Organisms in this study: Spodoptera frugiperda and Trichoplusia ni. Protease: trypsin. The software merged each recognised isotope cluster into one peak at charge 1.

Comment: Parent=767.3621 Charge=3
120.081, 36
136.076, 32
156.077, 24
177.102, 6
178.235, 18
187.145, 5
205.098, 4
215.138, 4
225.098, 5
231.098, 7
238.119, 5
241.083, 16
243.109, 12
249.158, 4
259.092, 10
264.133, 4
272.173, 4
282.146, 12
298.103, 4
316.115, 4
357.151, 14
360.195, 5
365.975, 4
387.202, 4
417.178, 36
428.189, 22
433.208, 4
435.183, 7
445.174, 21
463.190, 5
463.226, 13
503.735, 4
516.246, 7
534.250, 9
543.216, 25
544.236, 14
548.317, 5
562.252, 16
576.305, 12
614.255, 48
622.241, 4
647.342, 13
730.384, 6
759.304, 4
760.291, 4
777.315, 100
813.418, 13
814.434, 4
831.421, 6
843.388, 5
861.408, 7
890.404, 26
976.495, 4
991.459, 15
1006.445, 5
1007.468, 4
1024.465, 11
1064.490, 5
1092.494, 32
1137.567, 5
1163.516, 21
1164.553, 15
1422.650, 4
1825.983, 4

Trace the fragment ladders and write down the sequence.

Precursor record: m/z 767.3621 | charge 3+ | neutral mass 2299.064 Da.

y series from the C-terminal end, starting value H2O + H+ (19.018):
y1 156.077: +137.059 = H
y2 243.109: +87.032 = S
y3 357.151: +114.042 = N
y4 428.189: +71.038 = A
y5 543.216: +115.027 = D
y6 614.255: +71.039 = A
y7 777.315: +163.060 = Y
y8 890.404: +113.089 = L/I
y9 991.459: +101.055 = T
y10 1092.494: +101.035 = T
y11 1163.516: +71.022 = A
MH+ - last y ion: 1136.56 = a stretch that the mass alone does not identify

b series, reading in from the N-terminus, initial value a proton (1.007):
b2 259.092: +258.085 = a mass that would fit E + E
b3 316.115: +57.023 = G
b4 463.190: +147.075 = F
b5 562.252: +99.062 = V
b? 861.408: +299.156 = possibly L/I + W
b? 1024.465: +163.057 = Y
b? 1137.567: +113.102 = L/I

From these steps alone: [258.085 Da]GFV[299.156 Da]YLATTLYADANSH. Leu and Ile weigh the same, so both are written L.

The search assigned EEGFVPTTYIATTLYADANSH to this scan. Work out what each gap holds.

258.085: EE, 258.085 by calculation
299.156: PTT, 299.148 by calculation
Calculated mass 2299.064 Da; observed 2299.064 Da.

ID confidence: 99%
Peaks accounted for:
imm. F: 120.081
imm. Y: 136.076
y1: 156.077
int. GF-CO: 177.102
int. TL-CO: 187.145
int. GF: 205.098
int. TL: 215.138
y2-H2O: 225.098
a2: 231.098
b2-H2O: 241.083
y2: 243.109
b2: 259.092
b3-H2O: 298.103
b3: 316.115
y3: 357.151
y4: 428.189
int. EGFV: 433.208
b4-H2O: 445.174
b4: 463.190
y5: 543.216
b5-H2O: 544.236
b5: 562.252
int. PTTYI: 576.305
y6: 614.255
int. PTTYIA: 647.342
y7-H2O: 759.304
y7-NH3: 760.291
y7: 777.315
b8-H2O: 843.388
b8: 861.408
y8: 890.404
y9: 991.459
b9-H2O: 1006.445
b9: 1024.465
y10: 1092.494
b10: 1137.567
y11: 1163.516
y13-NH3: 1422.650